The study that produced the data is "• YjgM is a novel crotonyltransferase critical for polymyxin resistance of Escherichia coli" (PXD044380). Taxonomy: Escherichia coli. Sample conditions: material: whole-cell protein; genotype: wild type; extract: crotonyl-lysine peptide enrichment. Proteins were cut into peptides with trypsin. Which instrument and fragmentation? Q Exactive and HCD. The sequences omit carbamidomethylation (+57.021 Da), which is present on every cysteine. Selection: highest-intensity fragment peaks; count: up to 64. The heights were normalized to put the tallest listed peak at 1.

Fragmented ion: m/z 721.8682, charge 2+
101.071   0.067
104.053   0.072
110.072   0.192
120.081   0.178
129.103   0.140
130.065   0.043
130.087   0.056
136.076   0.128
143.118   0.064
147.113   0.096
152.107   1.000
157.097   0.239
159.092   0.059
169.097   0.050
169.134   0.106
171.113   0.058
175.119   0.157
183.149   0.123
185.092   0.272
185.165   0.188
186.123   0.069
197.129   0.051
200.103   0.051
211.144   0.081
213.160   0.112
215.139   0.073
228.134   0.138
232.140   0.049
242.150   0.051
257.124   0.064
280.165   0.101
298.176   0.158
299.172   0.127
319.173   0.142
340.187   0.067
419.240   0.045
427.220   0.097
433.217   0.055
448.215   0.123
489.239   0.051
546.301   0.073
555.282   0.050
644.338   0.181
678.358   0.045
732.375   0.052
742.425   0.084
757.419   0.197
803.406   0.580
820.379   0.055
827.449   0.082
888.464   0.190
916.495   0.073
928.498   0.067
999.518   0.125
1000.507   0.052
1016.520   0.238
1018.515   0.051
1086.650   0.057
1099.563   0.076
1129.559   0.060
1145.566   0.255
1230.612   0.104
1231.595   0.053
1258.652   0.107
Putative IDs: {"SPLEQMLK[Crotonyl]ESGR": "99%"}
Monoisotopic mass: 1441.7235 Da | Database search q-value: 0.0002 | Protein match: Enterobactin synthase component B (entB, P0ADI5) | Position in protein: 132-143 | Protein's organism: Escherichia coli | Observed mass: 1441.722 Da
Explained peaks:
101.071,imm Q
104.053,imm M
157.097,a2
175.119,y1
185.092,b2
232.140,y2
280.165,b3-H2O
298.176,b3
319.173,y3
340.187,internal-PLE
427.220,b4
448.215,y4
555.282,b5
644.338,y5
678.358,y11^2
757.419,y6
888.464,y7
1016.520,y8
1145.566,y9
1258.652,y10